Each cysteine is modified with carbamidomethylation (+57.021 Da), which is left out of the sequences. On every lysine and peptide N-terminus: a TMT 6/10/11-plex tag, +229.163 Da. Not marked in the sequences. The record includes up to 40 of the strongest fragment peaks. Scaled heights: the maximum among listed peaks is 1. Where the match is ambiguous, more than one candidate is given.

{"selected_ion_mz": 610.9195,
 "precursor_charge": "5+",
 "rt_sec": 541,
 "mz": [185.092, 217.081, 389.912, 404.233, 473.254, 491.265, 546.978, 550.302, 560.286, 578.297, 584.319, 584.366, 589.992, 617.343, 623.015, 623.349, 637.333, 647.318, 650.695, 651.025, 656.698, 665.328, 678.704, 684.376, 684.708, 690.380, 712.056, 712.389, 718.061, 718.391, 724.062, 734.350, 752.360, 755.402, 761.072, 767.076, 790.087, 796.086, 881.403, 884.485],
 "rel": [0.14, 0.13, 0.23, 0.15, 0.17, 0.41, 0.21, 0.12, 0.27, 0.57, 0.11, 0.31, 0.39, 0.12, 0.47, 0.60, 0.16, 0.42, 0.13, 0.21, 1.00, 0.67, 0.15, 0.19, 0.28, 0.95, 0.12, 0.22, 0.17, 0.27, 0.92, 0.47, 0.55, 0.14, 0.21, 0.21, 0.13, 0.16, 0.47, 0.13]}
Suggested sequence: SSSSSSETTTVEVQEDKRPERPR
Assignment confidence: 99%
Monoisotopic mass: 3049.5682 Da | Precursor mass error: -2.3 ppm | Share of listed intensity explained: 80% | Bond coverage: 12 of 22 | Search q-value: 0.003 | From protein: Ribonuclease III-like protein (CTHT_0050320, G0SCV2) | Specificity: one end was not made by the enzyme
Explained peaks:
m/z 217.081: internal SE
m/z 389.912: y7+++
m/z 404.233: b2
m/z 473.254: b3-H2O
m/z 491.265: b3
m/z 546.978: y11+++
m/z 550.302: a4
m/z 560.286: b4-H2O
m/z 578.297: b4
m/z 584.366: y7++
m/z 589.992: y12+++
m/z 623.015: y13+++
m/z 623.349: y13+++ 13C
m/z 637.333: y5-NH3
m/z 647.318: b5-H2O
m/z 656.698: y14+++
m/z 665.328: b5
m/z 690.380: y15+++
m/z 724.062: y16+++
m/z 734.350: b6-H2O
m/z 752.360: b6
m/z 767.076: y17+++
m/z 796.086: y18+++
m/z 881.403: b7
m/z 884.485: y12++

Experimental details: Sample source (organism): Thermochaetoides thermophila. The sample: strain: CGMCC 3.17990; material: mycelium; medium: CCM medium; time: 3 days growth; temperature: 30, 50 and 55 °C mixed in one TMT set; fraction: 7. The sample was digested using trypsin. Acquisition details: instrument Q Exactive Plus, fragmentation HCD.